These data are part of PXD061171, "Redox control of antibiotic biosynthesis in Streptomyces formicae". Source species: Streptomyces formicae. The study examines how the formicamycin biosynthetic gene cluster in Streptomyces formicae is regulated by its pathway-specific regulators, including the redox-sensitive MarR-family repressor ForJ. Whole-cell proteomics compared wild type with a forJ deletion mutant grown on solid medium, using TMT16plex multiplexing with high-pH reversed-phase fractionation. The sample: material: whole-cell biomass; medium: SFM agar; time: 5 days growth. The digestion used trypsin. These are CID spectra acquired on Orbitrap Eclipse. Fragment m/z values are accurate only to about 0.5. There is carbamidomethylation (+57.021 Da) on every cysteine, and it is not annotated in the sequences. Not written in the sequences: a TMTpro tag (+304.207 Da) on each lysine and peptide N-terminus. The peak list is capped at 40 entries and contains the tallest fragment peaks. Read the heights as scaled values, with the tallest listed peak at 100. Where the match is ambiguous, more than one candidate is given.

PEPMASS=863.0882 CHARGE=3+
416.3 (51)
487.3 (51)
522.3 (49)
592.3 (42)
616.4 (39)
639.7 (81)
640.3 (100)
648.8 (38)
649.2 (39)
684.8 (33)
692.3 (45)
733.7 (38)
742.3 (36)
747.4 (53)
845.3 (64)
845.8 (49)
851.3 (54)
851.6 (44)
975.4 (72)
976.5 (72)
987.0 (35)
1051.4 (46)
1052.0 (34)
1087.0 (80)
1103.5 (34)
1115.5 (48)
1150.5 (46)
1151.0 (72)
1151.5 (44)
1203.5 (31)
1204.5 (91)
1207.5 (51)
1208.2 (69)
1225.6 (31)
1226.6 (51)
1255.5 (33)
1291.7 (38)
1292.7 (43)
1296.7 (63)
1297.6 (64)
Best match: FAEDDVDSLSTQIDMEAGALR
Assignment confidence: 90%
Mods: only the fixed ones; Elemental formula: C103[13C]7H176N26[15N]2O41S; Calculated monoisotopic mass: 2586.2444 Da; Error: -0.6 ppm; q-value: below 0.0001; Protein match: Secreted protein (KY5_2687c, A0A291Q892); Order not fixed by the main ion series: F1-L9, I13-D14
Identified fragments: {"y4": 416.3, "y5": 487.3, "y6": 616.4, "b10(2+)": 692.3, "y7": 747.4, "y9": 975.4, "b15(2+)": 987.0, "b16(2+)": 1051.4, "y10": 1103.5, "b18(2+)": 1115.5, "b19(2+)": 1151.0, "y11": 1204.5, "b20(2+)": 1207.5, "y12": 1291.7, "b9": 1296.7, "b9 M+1": 1297.6}